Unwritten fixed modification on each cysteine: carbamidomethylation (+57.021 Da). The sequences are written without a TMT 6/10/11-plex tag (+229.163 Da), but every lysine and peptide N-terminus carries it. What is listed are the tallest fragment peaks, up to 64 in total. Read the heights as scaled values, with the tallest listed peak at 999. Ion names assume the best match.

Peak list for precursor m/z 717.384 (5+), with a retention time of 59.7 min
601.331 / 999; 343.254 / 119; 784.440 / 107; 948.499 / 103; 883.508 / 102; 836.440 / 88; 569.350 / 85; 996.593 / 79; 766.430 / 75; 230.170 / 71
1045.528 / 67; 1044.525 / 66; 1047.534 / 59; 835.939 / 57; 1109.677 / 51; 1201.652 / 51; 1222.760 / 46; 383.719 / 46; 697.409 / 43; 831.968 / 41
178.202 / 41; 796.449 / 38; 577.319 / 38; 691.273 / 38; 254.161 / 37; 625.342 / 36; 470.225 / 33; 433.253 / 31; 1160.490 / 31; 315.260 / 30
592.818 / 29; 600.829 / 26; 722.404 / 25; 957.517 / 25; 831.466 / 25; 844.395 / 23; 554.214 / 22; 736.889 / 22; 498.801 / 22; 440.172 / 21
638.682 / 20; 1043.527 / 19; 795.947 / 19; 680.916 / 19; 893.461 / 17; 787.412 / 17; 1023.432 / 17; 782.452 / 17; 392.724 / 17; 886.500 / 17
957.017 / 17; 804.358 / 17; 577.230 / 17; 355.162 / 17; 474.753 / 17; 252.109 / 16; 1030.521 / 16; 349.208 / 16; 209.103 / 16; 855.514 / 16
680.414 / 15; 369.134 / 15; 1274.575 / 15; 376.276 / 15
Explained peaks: 376.276 y1 +K, 722.404 y3 +QW[Dioxidation], 948.499 y5 +PE, 474.753 y5 2+, 1201.652 y7 +PR, 601.331 y7 2+, 736.889 y10 2+ +GVD, 787.412 y11 2+ +T, 835.939 y12 2+ +P, 343.254 b1 +I, 569.350 b3 +PE, 697.409 b4 +Q, 784.440 b5 +S, 883.508 b6 +V, 996.593 b7 +L, 1109.677 b8 +L, 1222.760 b9 +L, 680.414 b10 2+ +H, 795.947 b12 2+ +AC, 831.466 b13 2+ +A, 957.017 b15 2+ +HN, 577.319 y2-NH3, 592.818 y7-NH3 2+, 766.430 b5-H2O, 315.260 a1, 855.514 a6, 209.103 int. HA, 252.109 int. HN, 254.161 int. PR, 355.162 int. PEQ, 369.134 int. HAC, 440.172 int. HACA, 470.225 int. PTGVD, 230.170 tag ion, 680.916 b10 2+ isotope, 831.968 b13 2+ isotope, 836.440 y12 2+ isotope, 957.517 b15 2+ isotope
Best match: IPEQSVLLLHACAHNPTGVDPRPEQW[Dioxidation]K, probability 90%
PTMs: dioxidation on W26
Theoretical neutral mass: 3581.8819 Da
Intensity explained: 78%
Bonds covered: 18 of 26
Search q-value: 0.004
Organism: Mus musculus

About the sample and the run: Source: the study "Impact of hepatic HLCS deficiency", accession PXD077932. The sample was prepared from Mus musculus. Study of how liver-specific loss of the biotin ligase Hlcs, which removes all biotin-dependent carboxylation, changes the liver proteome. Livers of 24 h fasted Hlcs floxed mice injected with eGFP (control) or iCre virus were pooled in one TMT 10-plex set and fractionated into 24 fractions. Sample conditions: run type: fraction series; material: liver; genotype: Hlcs floxed; time: 24 h fasted; tmt mix: eGFP-injected control and iCre-injected Hlcs liver knockout; fraction: 9. Digestion was done with trypsin. Which instrument and fragmentation? Orbitrap Fusion Lumos and HCD.